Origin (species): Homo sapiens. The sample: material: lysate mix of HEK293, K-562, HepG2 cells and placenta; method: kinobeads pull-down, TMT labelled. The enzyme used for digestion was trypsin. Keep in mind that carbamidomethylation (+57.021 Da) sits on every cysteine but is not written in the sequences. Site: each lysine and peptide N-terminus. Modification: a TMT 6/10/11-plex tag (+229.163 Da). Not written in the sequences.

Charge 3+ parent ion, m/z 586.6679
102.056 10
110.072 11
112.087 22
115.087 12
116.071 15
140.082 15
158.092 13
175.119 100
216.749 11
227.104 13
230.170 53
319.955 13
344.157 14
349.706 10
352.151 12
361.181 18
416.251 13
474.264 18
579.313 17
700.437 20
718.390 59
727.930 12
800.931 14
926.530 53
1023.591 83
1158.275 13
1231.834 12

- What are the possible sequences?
  WYRPPELLLGER
Chance of being right: 0.99
Competing matches: -

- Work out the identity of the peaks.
  175.119 = y1, 361.181 = y3, 474.264 = y4, 700.437 = y6, 926.530 = y8, 1023.591 = y9, 416.251 = b1, 579.313 = b2, 727.930 = b10++, 158.092 = y1-NH3, 344.157 = y3-NH3, 718.390 = b3-NH3, 227.104 = internal PE, 102.056 = Imm-E, 112.087 = Imm-R-NH3, 230.170 = tag ion

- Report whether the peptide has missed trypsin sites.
  Zero missed sites.

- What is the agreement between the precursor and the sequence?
  The expected m/z is 586.6682, making the error -0.5 ppm.

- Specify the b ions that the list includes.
  b1, b2 and b10.

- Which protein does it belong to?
  Cyclin-dependent kinase 9 (CDK9, P50750), residues 193 to 204.